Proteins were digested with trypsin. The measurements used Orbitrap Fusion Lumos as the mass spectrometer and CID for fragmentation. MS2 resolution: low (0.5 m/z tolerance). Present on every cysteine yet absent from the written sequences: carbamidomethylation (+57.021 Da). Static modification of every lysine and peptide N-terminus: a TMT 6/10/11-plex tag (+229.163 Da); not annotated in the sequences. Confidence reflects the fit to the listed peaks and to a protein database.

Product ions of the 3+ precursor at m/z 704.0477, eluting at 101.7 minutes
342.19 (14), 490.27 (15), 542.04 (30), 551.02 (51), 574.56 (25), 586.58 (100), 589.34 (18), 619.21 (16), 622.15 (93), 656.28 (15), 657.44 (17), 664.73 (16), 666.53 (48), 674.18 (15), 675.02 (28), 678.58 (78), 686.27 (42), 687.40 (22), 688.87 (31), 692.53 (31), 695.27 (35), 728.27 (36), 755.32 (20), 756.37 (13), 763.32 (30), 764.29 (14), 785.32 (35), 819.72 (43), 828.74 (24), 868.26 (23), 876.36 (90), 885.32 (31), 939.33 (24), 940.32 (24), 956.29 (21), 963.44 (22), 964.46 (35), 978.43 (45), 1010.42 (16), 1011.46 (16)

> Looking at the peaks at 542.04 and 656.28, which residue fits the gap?
The residue mass of asparagine (N) is 114.04, which matches the gap of 114.24.

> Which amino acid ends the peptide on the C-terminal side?
H = histidine.

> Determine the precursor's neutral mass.
2109.121 Da [(m/z − 1.00728) × 3].

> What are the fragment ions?
542.04 y4; 656.28 y5 +N; 755.32 y6 +V; 868.26 y7 +L; 939.33 y8 +A; 1010.42 y9 +A; 574.56 y10++ +H; 674.18 y12++ +VT; 763.32 b5; 963.44 b7 +VT; 551.02 b8++ +H; 586.58 b9++ +A; 622.15 b10++ +A; 678.58 b11++ +L; 728.27 b12++ +V; 785.32 b13++ +N; 828.74 b14++ +S; 885.32 b15++ +L; 978.43 b16++ +W; 764.29 b5 M+1

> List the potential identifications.
FASLDVTHAALVNSLWH, probability 0.99